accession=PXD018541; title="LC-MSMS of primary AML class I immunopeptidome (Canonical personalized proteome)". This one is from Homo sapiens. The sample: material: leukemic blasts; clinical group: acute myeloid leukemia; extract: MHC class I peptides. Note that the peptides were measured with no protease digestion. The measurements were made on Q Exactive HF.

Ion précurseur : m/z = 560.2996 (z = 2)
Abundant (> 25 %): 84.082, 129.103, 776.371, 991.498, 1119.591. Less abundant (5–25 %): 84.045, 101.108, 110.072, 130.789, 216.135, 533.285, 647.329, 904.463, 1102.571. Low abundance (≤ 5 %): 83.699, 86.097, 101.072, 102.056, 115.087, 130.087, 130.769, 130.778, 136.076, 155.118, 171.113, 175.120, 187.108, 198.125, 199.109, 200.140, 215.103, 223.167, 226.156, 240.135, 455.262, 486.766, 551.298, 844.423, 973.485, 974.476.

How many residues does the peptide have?
The peptide has 9 residues.

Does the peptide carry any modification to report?
No.

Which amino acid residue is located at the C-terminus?
The residue is phenylalanine (F).

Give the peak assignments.
533.285  y4
647.329  y5
776.371  y6
904.463  y7
991.498  y8
216.135  b2
973.485  y8-H2O
974.476  y8-NH3
198.125  b2-H2O
199.109  b2-NH3
455.262  b4-H2O
101.108  a1
551.298  prec-H2O^2+
1119.591  prec
84.045  imm E-H2O
84.082  imm K-NH3
102.056  imm E

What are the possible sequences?
KSKENPRNF, probability 0.99

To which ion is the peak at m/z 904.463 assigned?
The annotation at m/z 904.463 is y7, which stands for the last 7 residues (KENPRNF), charge 1+.

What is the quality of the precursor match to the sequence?
Theory gives m/z 560.2989; the error is then +1.2 ppm.

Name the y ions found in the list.
y4, y5, y6, y7 and y8.